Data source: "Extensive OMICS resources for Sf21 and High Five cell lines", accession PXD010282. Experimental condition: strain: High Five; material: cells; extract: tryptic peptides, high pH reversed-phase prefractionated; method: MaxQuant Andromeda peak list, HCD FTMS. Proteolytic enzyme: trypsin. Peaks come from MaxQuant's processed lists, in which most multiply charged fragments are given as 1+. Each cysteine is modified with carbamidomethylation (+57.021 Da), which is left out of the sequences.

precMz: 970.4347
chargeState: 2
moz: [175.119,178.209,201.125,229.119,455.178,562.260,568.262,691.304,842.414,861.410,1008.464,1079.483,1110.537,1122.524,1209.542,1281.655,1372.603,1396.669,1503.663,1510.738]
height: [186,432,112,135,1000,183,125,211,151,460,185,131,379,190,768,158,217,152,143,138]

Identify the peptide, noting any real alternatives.
(pyro)-QIDDLYSNFGIESGNER
Certainty: 99%

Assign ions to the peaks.
175.119 is y1, 201.125 is int(ID-CO), 229.119 is int(ID), 455.178 is b4, 562.260 is y5, 568.262 is b5, 691.304 is y6, 861.410 is y8, 1008.464 is y9, 1079.483 is b9, 1122.524 is y10, 1209.542 is y11, 1372.603 is y12